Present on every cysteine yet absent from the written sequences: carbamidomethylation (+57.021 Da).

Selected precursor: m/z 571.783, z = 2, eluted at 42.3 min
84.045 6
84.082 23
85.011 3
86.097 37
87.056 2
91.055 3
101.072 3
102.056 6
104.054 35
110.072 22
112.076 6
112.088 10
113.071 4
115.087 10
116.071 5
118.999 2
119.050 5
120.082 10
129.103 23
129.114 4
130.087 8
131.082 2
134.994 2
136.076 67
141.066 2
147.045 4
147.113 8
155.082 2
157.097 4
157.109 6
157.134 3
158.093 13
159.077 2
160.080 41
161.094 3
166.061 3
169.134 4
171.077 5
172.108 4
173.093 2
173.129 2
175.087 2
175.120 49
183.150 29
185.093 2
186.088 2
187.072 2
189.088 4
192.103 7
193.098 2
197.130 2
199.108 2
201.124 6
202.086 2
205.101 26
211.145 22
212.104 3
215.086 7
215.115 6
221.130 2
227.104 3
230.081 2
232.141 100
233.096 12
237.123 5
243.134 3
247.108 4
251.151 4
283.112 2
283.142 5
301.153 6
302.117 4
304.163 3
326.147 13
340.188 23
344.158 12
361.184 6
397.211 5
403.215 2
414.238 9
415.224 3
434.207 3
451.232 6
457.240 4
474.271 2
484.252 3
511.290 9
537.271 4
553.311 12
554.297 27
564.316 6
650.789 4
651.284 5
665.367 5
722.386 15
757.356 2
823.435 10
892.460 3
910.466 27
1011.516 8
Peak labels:
m/z 84.045: immonium E-H2O
m/z 86.097: immonium L/I
m/z 102.056: immonium E
m/z 104.054: immonium M
m/z 112.088: immonium R-NH3
m/z 120.082: immonium F
m/z 129.114: immonium R
m/z 157.109: y_1-H2O
m/z 158.093: y_1-NH3
m/z 175.120: y_1
m/z 205.101: a_2
m/z 215.086: b_2-H2O
m/z 233.096: b_2
m/z 302.117: b_3-H2O
m/z 304.163: y_2
m/z 403.215: y_7-H2O^2
m/z 434.207: y_3-NH3
m/z 451.232: y_3
m/z 564.316: y_4
m/z 665.367: y_5
m/z 722.386: y_6
m/z 823.435: y_7
m/z 892.460: y_8-H2O
m/z 910.466: y_8
m/z 1011.516: y_9
Rank 1: MTSTGTIFER (prob. 99%)
Modifications: none; Monoisotopic mass: 1141.5438 Da; Bonds covered: 9 of 9; Protein: Putative membrane protein (KsCSTR_20430, Q1Q2T0); Order not fixed by the main ion series: none

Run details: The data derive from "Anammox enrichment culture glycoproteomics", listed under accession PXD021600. The study's record names Candidatus Kuenenia stuttgartensis and Candidatus Brocadia sapporoensis. Experimental condition: material: enrichment culture biomass. Proteins were subjected to digestion with trypsin. These are HCD spectra acquired on Q Exactive.